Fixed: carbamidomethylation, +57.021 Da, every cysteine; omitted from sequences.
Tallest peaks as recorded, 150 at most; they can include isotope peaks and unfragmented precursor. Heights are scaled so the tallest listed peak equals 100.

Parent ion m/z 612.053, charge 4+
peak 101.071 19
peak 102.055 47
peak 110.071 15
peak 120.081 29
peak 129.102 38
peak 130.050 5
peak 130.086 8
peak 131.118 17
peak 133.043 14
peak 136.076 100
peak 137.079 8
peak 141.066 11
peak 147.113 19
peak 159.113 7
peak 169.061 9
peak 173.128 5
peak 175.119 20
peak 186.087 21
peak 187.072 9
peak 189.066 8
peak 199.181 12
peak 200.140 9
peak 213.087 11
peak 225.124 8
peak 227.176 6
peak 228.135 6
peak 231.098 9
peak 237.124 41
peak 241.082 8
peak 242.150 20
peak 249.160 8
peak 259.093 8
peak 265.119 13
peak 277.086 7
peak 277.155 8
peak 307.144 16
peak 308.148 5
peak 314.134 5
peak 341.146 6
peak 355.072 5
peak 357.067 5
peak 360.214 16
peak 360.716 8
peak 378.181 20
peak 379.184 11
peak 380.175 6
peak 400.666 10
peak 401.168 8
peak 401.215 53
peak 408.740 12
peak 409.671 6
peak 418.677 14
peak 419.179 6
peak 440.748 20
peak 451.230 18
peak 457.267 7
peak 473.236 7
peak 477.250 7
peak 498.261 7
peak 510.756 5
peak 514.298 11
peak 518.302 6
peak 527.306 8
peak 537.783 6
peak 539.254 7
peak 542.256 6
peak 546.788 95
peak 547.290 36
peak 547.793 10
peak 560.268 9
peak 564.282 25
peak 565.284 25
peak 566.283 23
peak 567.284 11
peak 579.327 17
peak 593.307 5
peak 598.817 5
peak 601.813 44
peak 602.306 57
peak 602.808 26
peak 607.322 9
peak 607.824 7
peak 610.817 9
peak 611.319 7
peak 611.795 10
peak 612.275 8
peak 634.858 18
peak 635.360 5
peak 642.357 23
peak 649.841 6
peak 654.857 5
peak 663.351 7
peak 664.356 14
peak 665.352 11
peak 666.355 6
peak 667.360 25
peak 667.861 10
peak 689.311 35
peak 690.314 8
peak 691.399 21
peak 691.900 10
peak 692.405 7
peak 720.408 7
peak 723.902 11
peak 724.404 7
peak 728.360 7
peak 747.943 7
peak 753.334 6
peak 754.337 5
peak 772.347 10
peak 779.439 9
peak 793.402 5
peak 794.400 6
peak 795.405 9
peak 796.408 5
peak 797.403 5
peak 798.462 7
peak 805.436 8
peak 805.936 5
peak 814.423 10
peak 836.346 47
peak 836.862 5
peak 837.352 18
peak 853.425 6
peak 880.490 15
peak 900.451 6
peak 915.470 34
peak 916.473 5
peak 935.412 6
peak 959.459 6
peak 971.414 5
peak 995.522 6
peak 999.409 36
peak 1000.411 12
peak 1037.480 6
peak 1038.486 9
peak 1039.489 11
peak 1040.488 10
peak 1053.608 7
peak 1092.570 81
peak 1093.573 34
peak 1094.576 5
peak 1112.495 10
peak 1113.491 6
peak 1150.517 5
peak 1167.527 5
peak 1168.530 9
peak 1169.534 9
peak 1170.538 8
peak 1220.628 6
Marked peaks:
mz,ion
136.076,immonium Y
546.788,y9++
1092.570,y9
602.306,y10-NH3++
102.055,immonium E
836.346,b8
601.813,y10-H2O++
237.124,b5++
999.409,b9
547.290,y9++ M+1
689.311,b7
1093.573,y9 M+1
602.808,y10-NH3++ M+1
667.360,y11++
242.150,internal IQ
440.748,y7++
175.119,y1
101.071,immonium Q
451.230,y3
837.352,b8 M+1
579.327,y4
880.490,y7
418.677,b8++
199.181,internal LI-CO
1000.411,b9 M+1
213.087,internal PD
723.902,y12++
1112.495,b10
667.861,y11++ M+1
547.793,y9++ M+2
772.347,b8-CH4SO
231.098,internal ET
187.072,internal GE
169.061,internal GE-H2O
560.268,b6
779.439,y6
690.314,b7 M+1
277.155,internal YL
249.160,internal YL-CO
401.168,internal PDTS
137.079,immonium Y M+1
805.436,y13++
473.236,b5
277.086,internal EM[Oxidation]
724.404,y12++ M+1
498.261,y8++
542.256,b6-H2O
935.412,b9-CH4SO
1220.628,y10
419.179,b8++ M+1
409.671,b8-H2O++
227.176,internal LI
537.783,y9-H2O++
995.522,y8
1113.491,b10 M+1
341.146,internal QPD
805.936,y13++ M+1
1094.576,y9 M+2
971.414,a9
314.134,internal PDT
Peptide matches:
  KGGETSEM[Oxidation]YLIQPDTSIKP[Oxidation]YR (75%)
  another sequence or form (25%)

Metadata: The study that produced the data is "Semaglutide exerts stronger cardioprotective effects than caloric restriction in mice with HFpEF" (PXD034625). The sample under study is from Mus musculus. Conditions of this sample: material: blood plasma. The protein sample was treated with trypsin for digestion. Fragmentation by HCD.